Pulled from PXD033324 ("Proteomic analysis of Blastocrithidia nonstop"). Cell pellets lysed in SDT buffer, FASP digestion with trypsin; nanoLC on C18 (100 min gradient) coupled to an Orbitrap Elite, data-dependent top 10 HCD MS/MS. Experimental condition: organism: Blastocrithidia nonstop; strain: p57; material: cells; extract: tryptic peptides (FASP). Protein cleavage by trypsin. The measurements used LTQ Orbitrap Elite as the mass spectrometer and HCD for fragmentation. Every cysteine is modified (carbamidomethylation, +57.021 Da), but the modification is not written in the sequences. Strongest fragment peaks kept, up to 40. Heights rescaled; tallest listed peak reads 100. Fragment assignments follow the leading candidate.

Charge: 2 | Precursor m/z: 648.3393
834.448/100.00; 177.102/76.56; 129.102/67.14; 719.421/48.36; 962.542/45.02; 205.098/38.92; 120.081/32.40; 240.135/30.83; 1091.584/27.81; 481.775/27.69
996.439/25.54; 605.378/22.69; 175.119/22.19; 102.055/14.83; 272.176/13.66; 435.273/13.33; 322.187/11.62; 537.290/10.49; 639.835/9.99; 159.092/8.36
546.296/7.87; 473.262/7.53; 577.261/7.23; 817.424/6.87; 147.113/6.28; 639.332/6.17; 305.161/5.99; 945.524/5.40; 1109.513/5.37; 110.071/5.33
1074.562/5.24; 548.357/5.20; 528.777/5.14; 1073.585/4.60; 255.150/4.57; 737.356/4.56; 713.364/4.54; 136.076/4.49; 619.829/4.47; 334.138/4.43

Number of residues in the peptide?
Residue count: 11.

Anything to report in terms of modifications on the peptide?
Nope.

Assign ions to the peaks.
* 834.448 = y7
* 177.102 = a2
* 719.421 = y6
* 962.542 = y8
* 205.098 = b2
* 120.081 = imm(F)
* 1091.584 = y9
* 481.775 = y8 2+
* 605.378 = y5
* 175.119 = y1
* 102.055 = imm(E)
* 435.273 = y3
* 322.187 = y2
* 537.290 = y9-H2O 2+
* 639.835 = parent-NH3 2+
* 546.296 = y9 2+
* 473.262 = y8-NH3 2+
* 577.261 = b5
* 817.424 = y7-NH3
* 639.332 = parent-H2O 2+
* 305.161 = y2-NH3
* 945.524 = y8-NH3
* 1074.562 = y9-NH3
* 548.357 = y4
* 619.829 = y10 2+
* 334.138 = b3

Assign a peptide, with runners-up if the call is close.
GFEKDNGLLFR
Certainty: 99%